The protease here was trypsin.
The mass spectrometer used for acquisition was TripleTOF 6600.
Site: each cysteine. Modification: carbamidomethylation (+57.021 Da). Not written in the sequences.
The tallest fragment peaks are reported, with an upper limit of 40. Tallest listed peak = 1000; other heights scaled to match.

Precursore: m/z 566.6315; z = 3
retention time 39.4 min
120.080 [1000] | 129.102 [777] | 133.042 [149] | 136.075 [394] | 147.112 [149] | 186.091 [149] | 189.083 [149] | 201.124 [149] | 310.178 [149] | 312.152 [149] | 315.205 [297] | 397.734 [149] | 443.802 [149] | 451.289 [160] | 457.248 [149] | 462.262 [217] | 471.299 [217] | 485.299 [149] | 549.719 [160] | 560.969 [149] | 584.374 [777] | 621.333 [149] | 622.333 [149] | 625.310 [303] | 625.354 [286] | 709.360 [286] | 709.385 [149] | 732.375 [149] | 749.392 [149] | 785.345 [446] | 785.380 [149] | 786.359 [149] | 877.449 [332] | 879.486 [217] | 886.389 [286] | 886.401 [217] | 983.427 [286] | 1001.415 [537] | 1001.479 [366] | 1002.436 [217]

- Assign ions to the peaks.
  147.112 (y_1) | 462.262 (y_4) | 625.310 (y_5) | 785.345 (y_6) | 886.401 (y_7) | 1001.415 (y_8) | 471.299 (b_5) | 584.374 (b_6) | 129.102 (y_1-H2O) | 983.427 (y_8-H2O) | 397.734 (b_8-H2O(2+)) | 560.969 (p-NH3(3+)) | 133.042 (imm. C(cam)) | 136.075 (imm. Y) | 786.359 (y_6 M+1)

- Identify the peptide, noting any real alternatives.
  VKGVSILDTCYDLSK (secure)